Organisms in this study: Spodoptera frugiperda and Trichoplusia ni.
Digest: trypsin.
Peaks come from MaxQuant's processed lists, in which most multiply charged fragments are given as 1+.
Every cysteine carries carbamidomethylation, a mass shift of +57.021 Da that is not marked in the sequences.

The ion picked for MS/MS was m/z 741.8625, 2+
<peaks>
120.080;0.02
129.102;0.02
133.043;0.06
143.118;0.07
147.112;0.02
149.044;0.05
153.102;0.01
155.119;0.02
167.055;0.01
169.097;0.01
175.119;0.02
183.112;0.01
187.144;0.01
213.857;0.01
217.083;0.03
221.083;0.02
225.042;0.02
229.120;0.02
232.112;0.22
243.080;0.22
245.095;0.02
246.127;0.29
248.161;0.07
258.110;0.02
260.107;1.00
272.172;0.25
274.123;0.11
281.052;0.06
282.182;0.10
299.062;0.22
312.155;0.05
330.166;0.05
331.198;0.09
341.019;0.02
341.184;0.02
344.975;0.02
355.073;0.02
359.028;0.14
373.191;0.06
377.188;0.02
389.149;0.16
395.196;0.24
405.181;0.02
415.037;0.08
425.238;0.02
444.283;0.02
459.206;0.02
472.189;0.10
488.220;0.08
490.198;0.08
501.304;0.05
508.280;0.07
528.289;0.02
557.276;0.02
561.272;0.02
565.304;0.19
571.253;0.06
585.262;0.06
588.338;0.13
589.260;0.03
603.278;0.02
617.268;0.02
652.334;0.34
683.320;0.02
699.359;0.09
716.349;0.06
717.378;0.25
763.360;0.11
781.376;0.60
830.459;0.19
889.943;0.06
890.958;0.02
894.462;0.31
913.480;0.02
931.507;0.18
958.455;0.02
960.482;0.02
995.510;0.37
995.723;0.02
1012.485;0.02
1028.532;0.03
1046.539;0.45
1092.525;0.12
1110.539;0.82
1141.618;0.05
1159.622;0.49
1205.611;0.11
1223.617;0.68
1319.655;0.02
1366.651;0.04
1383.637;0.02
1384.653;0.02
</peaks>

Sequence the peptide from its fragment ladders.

The precursor sits at m/z 741.8625 with charge 2+, so the neutral mass is 1481.710 Da.

With water plus a proton (19.018) as the starting point, the y ladder from the C-terminus reads:
y1 147.112: +128.094 = K
y2 248.161: +101.049 = T
y3 395.196: +147.035 = M(+15.99)
y4 508.280: +113.084 = L/I
y5 565.304: +57.024 = G
y6 652.334: +87.030 = S
y7 781.376: +129.042 = E
y8 894.462: +113.086 = L/I
y9 995.510: +101.048 = T
y10 1110.539: +115.029 = D
y11 1223.617: +113.078 = L/I
y12 1383.637: +160.020 = C(+57.02)
Remaining mass between the last y ion and MH+: 99.08 = V

b series from the N-terminal end, starting value H+ (1.007):
b2 260.107: +259.100 = tentatively C(+57.02) + V, or M + Q, order unknown
b3 373.191: +113.084 = L/I
b4 488.220: +115.029 = D
b5 589.260: +101.040 = T

The spectrum matches VCIDTIESGIM[+15.9949]TK, whose calculated mass is 1481.711 Da. The ladders do not distinguish L from I.

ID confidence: 99%
Labelled peaks: y1 147.112, y2 248.161, y3 395.196, y4 508.280, y5 565.304, y6 652.334, y7 781.376, y8 894.462, y9 995.510, y10 1110.539, y11 1223.617, y12 1383.637, b2 260.107, b3 373.191, b4 488.220, b5 589.260, y1-H2O 129.102, y3-CH4SO 331.198, y3-H2O 377.188, y4-CH4SO 444.283, y5-CH4SO 501.304, y6-CH4SO 588.338, y7-CH4SO 717.378, y7-H2O 763.360, y8-CH4SO 830.459, y9-CH4SO 931.507, y10-CH4SO 1046.539, y10-H2O 1092.525, y11-CH4SO 1159.622, y11-H2O 1205.611, y12-CH4SO 1319.655, y12-H2O²⁺ 683.320, b5-H2O 571.253, a2 232.112, a5 561.272, int. DT 217.083, int. ID 229.120, int. CI-CO 246.127, int. CI 274.123, int. IDT-H2O 312.155, int. IDT 330.166, int. CID 389.149, int. SGIM[+15.9949] 405.181, int. DTIE 459.206, int. CIDT 490.198, imm C(cam) 133.043